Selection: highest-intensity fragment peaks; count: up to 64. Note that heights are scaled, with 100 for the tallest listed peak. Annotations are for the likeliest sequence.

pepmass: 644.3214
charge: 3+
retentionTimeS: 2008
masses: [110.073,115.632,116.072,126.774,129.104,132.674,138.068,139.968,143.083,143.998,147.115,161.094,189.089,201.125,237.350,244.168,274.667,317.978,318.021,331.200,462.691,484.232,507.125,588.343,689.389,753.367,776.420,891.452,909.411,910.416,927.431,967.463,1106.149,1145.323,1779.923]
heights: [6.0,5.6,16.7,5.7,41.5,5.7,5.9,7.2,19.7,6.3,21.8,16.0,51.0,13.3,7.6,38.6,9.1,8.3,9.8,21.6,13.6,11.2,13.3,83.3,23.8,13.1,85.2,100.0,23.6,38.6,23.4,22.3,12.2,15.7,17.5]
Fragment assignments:
m/z 110.073: imm. H
m/z 129.104: y1-H2O
m/z 147.115: y1
m/z 161.094: a2
m/z 189.089: b2
m/z 201.125: int SL
m/z 244.168: y2
m/z 331.200: y3
m/z 588.343: y6
m/z 689.389: y7
m/z 753.367: b8
m/z 776.420: y8
m/z 891.452: y9
m/z 909.411: b10-H2O
m/z 927.431: b10
Interpretation: STPSHGSVSSLN(deam)STGSLSPK
Match confidence: 0.99
Other possibilities: n/a
Species: Homo sapiens

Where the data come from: The biological source of the sample is Homo sapiens. Enzyme used for proteolysis: trypsin. Fragmentation by HCD.